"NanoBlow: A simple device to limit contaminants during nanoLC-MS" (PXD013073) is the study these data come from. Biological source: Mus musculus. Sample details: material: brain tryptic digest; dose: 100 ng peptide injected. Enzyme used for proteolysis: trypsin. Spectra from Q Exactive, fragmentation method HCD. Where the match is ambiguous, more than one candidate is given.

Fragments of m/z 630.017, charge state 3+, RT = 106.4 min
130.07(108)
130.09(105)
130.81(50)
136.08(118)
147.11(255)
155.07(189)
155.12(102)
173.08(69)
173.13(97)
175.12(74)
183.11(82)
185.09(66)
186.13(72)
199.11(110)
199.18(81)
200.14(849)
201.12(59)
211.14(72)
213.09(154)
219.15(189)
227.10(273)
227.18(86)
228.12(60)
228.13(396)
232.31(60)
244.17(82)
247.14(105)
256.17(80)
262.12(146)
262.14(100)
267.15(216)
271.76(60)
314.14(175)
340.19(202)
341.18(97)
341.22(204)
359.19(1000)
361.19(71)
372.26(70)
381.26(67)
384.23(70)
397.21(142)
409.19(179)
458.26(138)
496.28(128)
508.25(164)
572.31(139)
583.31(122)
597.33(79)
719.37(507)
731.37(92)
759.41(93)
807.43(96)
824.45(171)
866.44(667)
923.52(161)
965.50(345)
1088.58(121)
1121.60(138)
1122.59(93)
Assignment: NLISPELGVVFFNVPDK
Certainty: 99%
Other contenders: none close
Elemental formula: C89H138N20O25
Peak labels: 130.09 -> y1-NH3, 147.11 -> y1, 173.13 -> internal IS-CO, 183.11 -> internal IS-H2O, 185.09 -> internal SP, 199.11 -> internal PE-CO, 199.18 -> internal LI-CO, 200.14 -> a2, 201.12 -> internal IS, 213.09 -> internal PD, 219.15 -> internal VF-CO, 227.10 -> internal PE, 227.18 -> internal LI, 228.13 -> b2, 247.14 -> internal VF, 256.17 -> internal GVV, 262.12 -> internal FN, 262.14 -> y2, 314.14 -> internal SPE, 340.19 -> internal PEL, 341.18 -> y3-H2O, 341.22 -> b3, 359.19 -> y3, 397.21 -> internal PELG, 409.19 -> internal FFN, 458.26 -> y4, 496.28 -> internal PELGV, 508.25 -> internal VFFN, 572.31 -> y5, 719.37 -> y6, 807.43 -> b8-NH3, 824.45 -> b8, 866.44 -> y7, 923.52 -> b9, 965.50 -> y8, 1121.60 -> y10